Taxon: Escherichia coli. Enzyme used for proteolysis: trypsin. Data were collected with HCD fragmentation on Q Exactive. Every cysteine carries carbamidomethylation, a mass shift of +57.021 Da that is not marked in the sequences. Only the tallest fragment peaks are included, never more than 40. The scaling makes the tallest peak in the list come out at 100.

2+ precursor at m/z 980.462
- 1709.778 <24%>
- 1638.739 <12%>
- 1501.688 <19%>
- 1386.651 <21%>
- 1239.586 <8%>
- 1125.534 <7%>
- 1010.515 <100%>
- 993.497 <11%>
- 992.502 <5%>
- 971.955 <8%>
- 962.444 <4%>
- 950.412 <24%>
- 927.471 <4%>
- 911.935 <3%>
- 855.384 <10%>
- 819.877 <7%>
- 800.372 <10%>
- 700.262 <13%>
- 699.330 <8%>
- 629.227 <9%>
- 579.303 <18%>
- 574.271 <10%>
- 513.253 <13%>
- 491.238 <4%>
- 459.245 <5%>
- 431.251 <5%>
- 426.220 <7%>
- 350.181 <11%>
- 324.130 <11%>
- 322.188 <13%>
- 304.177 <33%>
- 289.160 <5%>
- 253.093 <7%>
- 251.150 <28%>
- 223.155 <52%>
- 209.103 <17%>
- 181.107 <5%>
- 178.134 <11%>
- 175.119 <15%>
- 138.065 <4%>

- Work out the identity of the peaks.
  y1 175.119 | y2 289.160 | y3 426.220 | y4 513.253 | y5 699.330 | y6 800.372 | y8 1010.515 | y9 1125.534 | y10 1239.586 | y11 1386.651 | y12 1501.688 | y13 1638.739 | y13^2+ 819.877 | y14 1709.778 | y14^2+ 855.384 | y15^2+ 911.935 | b2 251.150 | b3 322.188 | b4 459.245 | b5 574.271 | b8 950.412 | y8-H2O 992.502 | y8-NH3 993.497 | b3-H2O 304.177 | a2 223.155 | a4 431.251 | precursor-NH3^2+ 971.955 | int(AH-CO) 181.107 | int(AH) 209.103 | int(HD) 253.093 | int(AHD) 324.130

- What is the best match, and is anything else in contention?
  HIAHDFNDPLTWSHNR (almost certain, 99%)

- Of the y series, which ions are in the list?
  y1, y2, y3, y4, y5, y6, y8, y9, y10, y11, y12, y13, y14 and y15.